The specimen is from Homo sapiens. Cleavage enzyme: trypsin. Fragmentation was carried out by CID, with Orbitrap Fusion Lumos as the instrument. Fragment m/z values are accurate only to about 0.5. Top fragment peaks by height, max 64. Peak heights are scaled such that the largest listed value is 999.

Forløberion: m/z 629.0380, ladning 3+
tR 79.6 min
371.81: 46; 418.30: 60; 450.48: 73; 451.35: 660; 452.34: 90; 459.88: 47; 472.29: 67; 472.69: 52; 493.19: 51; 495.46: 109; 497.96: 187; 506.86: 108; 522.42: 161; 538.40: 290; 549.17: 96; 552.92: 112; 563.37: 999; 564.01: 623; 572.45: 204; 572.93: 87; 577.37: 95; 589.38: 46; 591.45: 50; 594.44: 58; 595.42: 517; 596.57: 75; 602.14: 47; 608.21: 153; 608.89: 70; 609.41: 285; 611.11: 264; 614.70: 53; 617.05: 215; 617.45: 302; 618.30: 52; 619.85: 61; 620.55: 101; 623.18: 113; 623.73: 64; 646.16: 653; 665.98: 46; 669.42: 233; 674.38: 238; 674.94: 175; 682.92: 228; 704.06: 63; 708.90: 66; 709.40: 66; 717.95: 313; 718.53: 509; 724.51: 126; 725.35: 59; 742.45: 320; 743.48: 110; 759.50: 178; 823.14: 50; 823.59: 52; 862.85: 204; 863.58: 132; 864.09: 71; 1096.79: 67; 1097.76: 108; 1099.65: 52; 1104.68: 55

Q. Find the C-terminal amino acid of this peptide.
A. Lysine, symbol K.

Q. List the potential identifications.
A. (+304.21)-IVNQPSSLFGSK(+304.21), 0.99

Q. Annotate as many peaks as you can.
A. y1 (451.35); y2 (538.40); y3 (595.42); y4 (742.45); y4²⁺ (371.81); y8²⁺ (564.01); b1 (418.30); b4 (759.50); b8²⁺ (572.45); b9²⁺ (646.16); b10²⁺ (674.38); b11²⁺ (717.95); y3-H2O (577.37); y4-H2O (724.51); b11-H2O²⁺ (708.90); prec-H2O³⁺ (623.18); y1+i (452.34); y3+i (596.57); y4-H2O+i (725.35); y4+i (743.48)

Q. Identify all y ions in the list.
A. y1, y2, y3, y4 and y8.

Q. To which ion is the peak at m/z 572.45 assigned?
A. m/z 572.45 is assigned as b8²⁺, that is, the first 8 residues (IVNQPSSL), charge 2+.